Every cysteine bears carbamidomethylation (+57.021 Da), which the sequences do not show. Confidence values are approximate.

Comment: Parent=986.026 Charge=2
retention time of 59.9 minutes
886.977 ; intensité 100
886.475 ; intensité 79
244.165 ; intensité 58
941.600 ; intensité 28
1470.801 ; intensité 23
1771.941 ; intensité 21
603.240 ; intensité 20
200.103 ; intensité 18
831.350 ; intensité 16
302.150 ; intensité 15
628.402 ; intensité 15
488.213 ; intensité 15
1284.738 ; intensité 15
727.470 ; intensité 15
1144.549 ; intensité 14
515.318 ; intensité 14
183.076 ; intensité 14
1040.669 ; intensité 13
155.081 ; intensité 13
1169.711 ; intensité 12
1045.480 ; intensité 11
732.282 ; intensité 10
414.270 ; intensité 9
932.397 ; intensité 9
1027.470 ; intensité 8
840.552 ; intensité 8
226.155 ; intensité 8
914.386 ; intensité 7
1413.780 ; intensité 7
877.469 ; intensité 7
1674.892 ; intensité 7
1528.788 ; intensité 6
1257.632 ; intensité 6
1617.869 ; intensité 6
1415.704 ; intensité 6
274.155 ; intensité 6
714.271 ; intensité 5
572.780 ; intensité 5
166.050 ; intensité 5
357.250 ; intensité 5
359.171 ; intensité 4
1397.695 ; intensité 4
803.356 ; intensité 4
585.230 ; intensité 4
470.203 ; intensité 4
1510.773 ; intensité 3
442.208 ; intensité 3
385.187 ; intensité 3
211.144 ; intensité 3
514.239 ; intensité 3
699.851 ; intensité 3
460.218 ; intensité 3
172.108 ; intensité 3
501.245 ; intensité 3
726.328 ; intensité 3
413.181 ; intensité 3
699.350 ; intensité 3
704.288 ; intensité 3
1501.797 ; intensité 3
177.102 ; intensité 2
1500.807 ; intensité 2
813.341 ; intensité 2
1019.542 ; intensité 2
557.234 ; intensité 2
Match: AQPGFGEDEVTIVLTGLPK (prob. 99%)
Chemical formula: C89H143N21O29 | Bonds covered: 16 of 18 | Order not fixed by the main ion series: A1-Q2, P18-K19
Interpreted peaks: 155.08 PG internal | 172.11 a2 | 183.08 b2-NH3 | 200.10 b2 | 211.14 LP internal | 226.16 y2-H2O | 244.17 y2 | 302.15 PGF internal | 357.25 y3 | 359.17 PGFG internal | 414.27 y4 | 488.21 PGFGE internal | 501.25 b5 | 515.32 y5 | 603.24 PGFGED internal | 628.40 y6 | 727.47 y7 | 840.55 y8 | 877.47 y17-H2O 2+ | 886.48 y17 2+ | 886.98 y17 2+ iso1 | 941.60 y9 | 1040.67 y10 | 1169.71 y11 | 1284.74 y12 | 1413.78 y13 | 1470.80 y14 | 1617.87 y15 | 1674.89 y16 | 1771.94 y17

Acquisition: The analysed material came from Drosophila melanogaster. Experimental condition: material: ovary; extract: streptavidin-enriched biotinylated peptides. Digestion protease: trypsin. Fragmentation by HCD; spectra measured on Orbitrap Eclipse.